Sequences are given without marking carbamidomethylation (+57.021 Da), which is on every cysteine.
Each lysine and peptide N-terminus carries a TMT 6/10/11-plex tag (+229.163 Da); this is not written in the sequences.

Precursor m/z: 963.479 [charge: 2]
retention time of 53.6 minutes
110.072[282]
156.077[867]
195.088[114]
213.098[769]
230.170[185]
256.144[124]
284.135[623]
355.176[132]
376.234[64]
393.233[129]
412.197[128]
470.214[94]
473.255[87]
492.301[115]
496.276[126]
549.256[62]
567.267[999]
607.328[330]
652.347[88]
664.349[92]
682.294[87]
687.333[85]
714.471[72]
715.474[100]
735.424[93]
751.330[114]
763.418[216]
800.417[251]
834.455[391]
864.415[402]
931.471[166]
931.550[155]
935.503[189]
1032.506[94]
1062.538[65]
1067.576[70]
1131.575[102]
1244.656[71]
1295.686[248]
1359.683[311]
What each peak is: 110.072: imm H, 156.077: y1, 195.088: y2-H2O, 213.098: y2, 230.170: whole tag, 284.135: y3, 355.176: int PWA, 412.197: int PWAG, 470.214: y4, 473.255: b2, 496.276: int PAVLD, 567.267: y5, 682.294: y6, 687.333: b4-CH4SO, 751.330: b4, 800.417: b5-CH4SO, 864.415: b5, 931.471: prec-CH4SO^2, 1032.506: b7, 1062.538: y10, 1067.576: b8-CH4SO, 1131.575: b8, 1244.656: b9, 1295.686: b10-CH4SO, 1359.683: b10
Possible identities:
1. NEM[Oxidation]MLPAVLDPWAGH	50%
2. NEMM[Oxidation]LPAVLDPWAGH	45%
The fragments leave the site open.
Source protein: Electron transfer flavoprotein subunit beta (DQK91_00990, A0A6P1ZL71)
Residues: 32-46
Species: Oceanidesulfovibrio marinus

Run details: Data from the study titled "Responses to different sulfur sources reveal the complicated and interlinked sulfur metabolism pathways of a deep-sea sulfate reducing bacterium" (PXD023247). Sample source (organism): Oceanidesulfovibrio marinus. The sample: run type: fraction series; strain: CS1; material: cells. Proteolytic enzyme: trypsin. Fragmentation was carried out by HCD, with Q Exactive Plus as the instrument.